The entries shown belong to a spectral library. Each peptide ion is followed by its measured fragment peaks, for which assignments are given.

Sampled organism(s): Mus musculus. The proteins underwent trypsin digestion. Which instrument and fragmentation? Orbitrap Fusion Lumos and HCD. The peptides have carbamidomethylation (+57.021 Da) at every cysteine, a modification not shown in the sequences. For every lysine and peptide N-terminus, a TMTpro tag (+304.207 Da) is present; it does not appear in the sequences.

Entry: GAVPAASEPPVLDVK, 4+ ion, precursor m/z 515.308
169.097: 647 [int PA]
169.134: 904
178.264: 1122
187.108: 863
229.119: 593 [int LD]
230.170: 597
240.135: 547 [int PAA]
266.186: 898
294.181: 1953 [int PPV]
305.214: 605 [intact tag]
309.156: 721
315.201: 992
350.720: 928
362.236: 731 [b1]
386.237: 652
405.278: 682 [a2]
407.266: 490 [int PPVL]
420.748: 524
425.240: 477 [int PVLD]
433.273: 5454 [b2]
438.199: 636
451.320: 9242 [y1]
456.209: 1044 [int PAASE]
485.270: 613
504.347: 1341 [a3]
522.293: 2483 [int PPVLD]
532.342: 9999 [b3]
536.341: 1774 [y7^2]
550.389: 2939 [y2]
553.262: 1127 [int PAASEP]
567.309: 607
665.416: 3034 [y3]
700.432: 1642 [b5]
749.384: 779
771.468: 967 [b6]
778.499: 1399 [y4]
873.348: 618
916.435: 512
969.535: 543 [b8-H2O]
987.544: 2378 [b8]
Match probability: 99%